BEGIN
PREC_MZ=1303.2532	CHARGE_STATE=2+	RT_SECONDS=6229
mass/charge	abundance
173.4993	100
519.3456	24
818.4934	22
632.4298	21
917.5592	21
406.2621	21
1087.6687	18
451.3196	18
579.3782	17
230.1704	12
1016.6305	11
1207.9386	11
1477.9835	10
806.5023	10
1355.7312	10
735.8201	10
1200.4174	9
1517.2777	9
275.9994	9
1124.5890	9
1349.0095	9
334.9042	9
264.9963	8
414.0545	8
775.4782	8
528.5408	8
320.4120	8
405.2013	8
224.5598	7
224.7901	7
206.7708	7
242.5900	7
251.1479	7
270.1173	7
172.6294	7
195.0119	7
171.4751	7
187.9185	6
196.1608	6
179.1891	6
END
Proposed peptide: [+304.2071]-TLLGEVVALGEAVNELNQK[+304.2071] - near certain, 99%
Modified residues: a TMTpro tag on the N-terminus and a TMTpro tag on K19
Calculated mass: 2604.4984 Da
Intensity explained: 35%
Cleavages seen: 10 of 18
Precursor neutral mass: 2604.492 Da
Interpreted peaks: 451.3196 is y1, 579.3782 is y2, 806.5023 is y4, 406.2621 is b1, 519.3456 is b2, 632.4298 is b3, 818.4934 is b5, 917.5592 is b6, 1016.6305 is b7, 1087.6687 is b8

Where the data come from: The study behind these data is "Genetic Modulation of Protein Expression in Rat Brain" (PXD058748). In terms of species, the sample is from Rattus norvegicus. The sample: material: whole brain. The peptides come from proteins digested with trypsin. For these measurements the instrument was Orbitrap Fusion and fragmentation was done by HCD.